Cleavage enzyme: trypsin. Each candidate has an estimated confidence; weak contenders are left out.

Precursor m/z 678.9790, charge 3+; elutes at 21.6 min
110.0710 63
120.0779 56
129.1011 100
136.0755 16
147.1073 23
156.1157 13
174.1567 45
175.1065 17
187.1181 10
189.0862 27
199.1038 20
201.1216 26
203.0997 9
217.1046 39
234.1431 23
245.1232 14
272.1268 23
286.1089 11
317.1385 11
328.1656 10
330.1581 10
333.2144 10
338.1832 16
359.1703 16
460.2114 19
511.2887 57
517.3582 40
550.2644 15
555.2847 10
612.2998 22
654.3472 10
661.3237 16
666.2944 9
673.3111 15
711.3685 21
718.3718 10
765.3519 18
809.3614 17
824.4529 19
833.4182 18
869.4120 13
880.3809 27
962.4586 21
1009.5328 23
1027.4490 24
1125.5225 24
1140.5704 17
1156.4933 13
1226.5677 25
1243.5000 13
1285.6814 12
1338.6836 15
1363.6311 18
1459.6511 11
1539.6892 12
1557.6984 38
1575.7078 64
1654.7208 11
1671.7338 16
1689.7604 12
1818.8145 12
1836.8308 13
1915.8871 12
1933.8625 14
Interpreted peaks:
| m/z | ion |
|---|---|
| 110.0710 | H immonium |
| 120.0779 | F immonium |
| 129.1011 | y1-18 |
| 136.0755 | Y immonium |
| 199.1038 | b2 |
| 234.1431 | y2 |
| 328.1656 | b3-18 |
| 333.2144 | y3 |
| 359.1703 | int PFN |
| 460.2114 | b4 |
| 673.3111 | parent-17(3+) |
| 809.3614 | b7 |
| 833.4182 | y7 |
| 962.4586 | y8 |
| 1125.5225 | y9 |
| 1226.5677 | y10 |
| 1363.6311 | y11 |
| 1557.6984 | y13-18 |
| 1575.7078 | y13 |
| 1671.7338 | y14-18 |
| 1689.7604 | y14 |
| 1818.8145 | y15-18 |
| 1836.8308 | y15 |
| 1915.8871 | y16-18 |
| 1933.8625 | y16 |
Top hit: TPFNPN[Deamidated]HTYESEFHVSK (0.80); or TPFN[Deamidated]PNHTYESEFHVSK (0.10)
Localization is not certain.